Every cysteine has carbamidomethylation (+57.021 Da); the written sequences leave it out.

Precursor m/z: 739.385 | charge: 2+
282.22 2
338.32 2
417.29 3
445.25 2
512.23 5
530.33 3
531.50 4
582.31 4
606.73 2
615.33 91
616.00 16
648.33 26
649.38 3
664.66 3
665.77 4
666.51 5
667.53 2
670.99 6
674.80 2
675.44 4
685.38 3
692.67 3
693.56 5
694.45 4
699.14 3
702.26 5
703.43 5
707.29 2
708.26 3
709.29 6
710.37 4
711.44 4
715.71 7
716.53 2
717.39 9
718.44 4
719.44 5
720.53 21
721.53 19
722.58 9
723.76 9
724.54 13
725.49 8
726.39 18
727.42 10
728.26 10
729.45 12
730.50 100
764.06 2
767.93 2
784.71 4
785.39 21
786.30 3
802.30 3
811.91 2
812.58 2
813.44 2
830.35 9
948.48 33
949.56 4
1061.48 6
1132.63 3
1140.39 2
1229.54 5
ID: FTPAIYHPNVYR (secure)
PTMs: none
Intensity explained: 55%
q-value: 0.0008
Residues whose order the peaks leave open: P8-R12
Peak labels: 730.50 precursor-H2O^2 | 615.33 y_10^2 | 948.48 y_7 | 648.33 y_5 | 785.39 y_6 | 830.35 b_7 | 1061.48 y_8 | 512.23 b_5-H2O | 1229.54 y_10 | 949.56 y_7 M+1 | 665.77 y_11^2 | 675.44 b_6-H2O | 649.38 y_5 M+1 | 786.30 y_6 M+1 | 417.29 b_4 | 530.33 b_5 | 1132.63 y_9

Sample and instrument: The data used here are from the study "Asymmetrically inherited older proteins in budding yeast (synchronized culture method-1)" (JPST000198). Organism: Saccharomyces cerevisiae. Recorded for this sample: material: daughter cells; treatment: alpha-factor synchronization; time: one cell cycle after G1 release; fraction: fraction 22. Protease used: trypsin. Acquisition instrument: LTQ Orbitrap. Low-resolution MS/MS; allow 0.5 m/z on fragment masses.